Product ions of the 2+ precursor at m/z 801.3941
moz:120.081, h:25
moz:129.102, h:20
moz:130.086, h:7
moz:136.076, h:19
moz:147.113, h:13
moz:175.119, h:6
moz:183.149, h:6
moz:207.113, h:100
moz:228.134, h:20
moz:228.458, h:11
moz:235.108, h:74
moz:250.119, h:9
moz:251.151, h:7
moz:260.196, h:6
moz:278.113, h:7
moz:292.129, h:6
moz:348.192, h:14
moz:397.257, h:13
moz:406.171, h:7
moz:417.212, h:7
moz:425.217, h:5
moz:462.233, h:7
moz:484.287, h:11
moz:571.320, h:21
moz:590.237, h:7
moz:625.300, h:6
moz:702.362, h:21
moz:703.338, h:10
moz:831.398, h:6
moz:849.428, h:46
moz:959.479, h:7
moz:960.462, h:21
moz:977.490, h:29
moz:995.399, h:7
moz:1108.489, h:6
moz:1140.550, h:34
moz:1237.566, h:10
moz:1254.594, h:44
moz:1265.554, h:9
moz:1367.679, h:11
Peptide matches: {"SFINYQFMSSHIK": "99%"}
Modified residues: none | Calculated mass: 1600.7708 Da | Protein: Transcriptional regulator Kaiso (ZBTB33, Q86T24) | Location: 558-570 | Protein's organism: Homo sapiens | Precursor neutral mass: 1600.774 Da | Residues whose order the peaks leave open: S1-F2
Peak annotations: {"y(1)+": 147.113, "y(2)+": 260.196, "y(3)+": 397.257, "y(4)+": 484.287, "y(5)+": 571.320, "y(6)+": 702.362, "y(7)+": 849.428, "y(7)++": 425.217, "y(8)+": 977.490, "y(9)+": 1140.550, "y(10)+": 1254.594, "y(11)+": 1367.679, "b(2)+": 235.108, "b(3)+": 348.192, "b(4)+": 462.233, "b(5)+": 625.300, "y(1)-H2O+": 129.102, "y(1)-NH3+": 130.086, "y(8)-H2O+": 959.479, "y(8)-NH3+": 960.462, "y(10)-NH3+": 1237.566, "a(2)+": 207.113, "internal IN": 228.134, "internal NY-CO": 250.119, "internal HI": 251.151, "internal NY": 278.113, "internal YQ": 292.129, "internal NYQ": 406.171, "immonium F": 120.081, "immonium Y": 136.076}

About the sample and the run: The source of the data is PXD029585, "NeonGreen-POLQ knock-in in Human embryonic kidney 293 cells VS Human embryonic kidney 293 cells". organism=Homo sapiens. Digestion was done with trypsin. Recorded with HCD fragmentation (instrument: Orbitrap Exploris 480).